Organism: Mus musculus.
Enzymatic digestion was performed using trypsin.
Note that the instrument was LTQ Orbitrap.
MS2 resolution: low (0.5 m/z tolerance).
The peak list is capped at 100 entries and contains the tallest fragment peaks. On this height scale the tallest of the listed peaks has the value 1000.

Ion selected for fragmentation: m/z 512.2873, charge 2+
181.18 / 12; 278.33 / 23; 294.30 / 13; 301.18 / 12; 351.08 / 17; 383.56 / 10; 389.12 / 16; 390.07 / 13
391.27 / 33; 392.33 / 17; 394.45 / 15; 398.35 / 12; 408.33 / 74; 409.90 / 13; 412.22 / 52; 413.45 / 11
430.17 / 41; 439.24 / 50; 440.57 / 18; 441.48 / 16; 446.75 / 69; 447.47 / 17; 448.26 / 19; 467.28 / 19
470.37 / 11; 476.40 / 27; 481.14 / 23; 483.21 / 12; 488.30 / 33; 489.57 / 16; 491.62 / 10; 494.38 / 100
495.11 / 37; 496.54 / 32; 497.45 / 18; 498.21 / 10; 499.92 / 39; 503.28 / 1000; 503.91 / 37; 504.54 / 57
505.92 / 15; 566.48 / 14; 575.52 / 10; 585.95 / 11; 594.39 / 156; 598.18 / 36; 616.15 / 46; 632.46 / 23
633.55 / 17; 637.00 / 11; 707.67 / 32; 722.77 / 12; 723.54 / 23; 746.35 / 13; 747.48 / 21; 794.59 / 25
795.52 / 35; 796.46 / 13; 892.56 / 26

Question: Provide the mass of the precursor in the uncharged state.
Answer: 1022.560 Da, found by subtracting 1.00728 from the m/z and multiplying the difference by 2.

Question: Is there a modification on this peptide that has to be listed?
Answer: Yes, list a heavy SILAC label on R10.

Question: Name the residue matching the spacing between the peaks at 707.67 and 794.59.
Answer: A difference of 86.92 is observed; it matches serine (S), residue mass 87.03.

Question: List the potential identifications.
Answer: AGTSLWGGLR(+6.02)
Probability: 0.99

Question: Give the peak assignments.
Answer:
  408.33 y4
  594.39 y5
  707.67 y6
  794.59 y7
  430.17 b5
  391.27 y4-17
  412.22 b5-18
  503.28 parent-18^2+

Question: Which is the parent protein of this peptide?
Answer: Integrin alpha-5 (Itga5, P11688), residues 742 to 751.